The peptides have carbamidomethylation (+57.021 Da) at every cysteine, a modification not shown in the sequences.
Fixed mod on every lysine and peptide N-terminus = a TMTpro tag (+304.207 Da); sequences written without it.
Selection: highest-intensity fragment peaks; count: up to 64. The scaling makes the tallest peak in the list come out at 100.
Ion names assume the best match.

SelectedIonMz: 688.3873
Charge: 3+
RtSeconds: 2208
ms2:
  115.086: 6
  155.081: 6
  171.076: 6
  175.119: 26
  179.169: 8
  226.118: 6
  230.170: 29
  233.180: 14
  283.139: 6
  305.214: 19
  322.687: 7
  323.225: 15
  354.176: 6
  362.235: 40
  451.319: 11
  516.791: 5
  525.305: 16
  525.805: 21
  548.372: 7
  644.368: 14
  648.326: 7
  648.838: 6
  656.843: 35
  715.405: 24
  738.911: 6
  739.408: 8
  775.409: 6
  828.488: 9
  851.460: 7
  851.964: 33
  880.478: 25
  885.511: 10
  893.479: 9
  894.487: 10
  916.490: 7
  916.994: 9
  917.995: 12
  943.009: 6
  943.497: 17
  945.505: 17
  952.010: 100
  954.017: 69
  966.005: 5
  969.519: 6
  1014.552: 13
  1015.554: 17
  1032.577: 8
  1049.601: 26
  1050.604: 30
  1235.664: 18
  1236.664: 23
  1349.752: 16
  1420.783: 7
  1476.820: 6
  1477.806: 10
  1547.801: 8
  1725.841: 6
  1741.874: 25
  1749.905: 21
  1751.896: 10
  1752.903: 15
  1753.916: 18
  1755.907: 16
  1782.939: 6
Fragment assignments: 175.12 (y1 +R) | 1049.60 (y7) | 525.31 (y7^2) | 1235.66 (y9 +GE) | 1476.82 (y12 +GAL) | 738.91 (y12^2) | 851.46 (y14^2 +PQ) | 362.24 (b1 +G) | 644.37 (b4 +PQG) | 715.41 (b5 +A) | 828.49 (b6 +L) | 885.51 (b7 +G) | 1014.55 (b8 +E) | 1032.58 (y7-NH3) | 516.79 (y7-NH3^2) | 283.14 (int PQG) | 354.18 (int PQGA) | 305.21 (whole tag) | 525.81 (y7^2 13C) | 739.41 (y12^2 13C) | 1050.60 (y7 13C) | 1236.66 (y9 13C)
Proposed sequence: GPQGALGEP[+15.9949]GKQGSR (leaning)
Measured neutral mass: 2062.140 Da

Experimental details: Derived from Homo sapiens. Peptides were produced with trypsin as the protease. Tandem mass spectra were obtained on Orbitrap Exploris 480 by means of HCD fragmentation.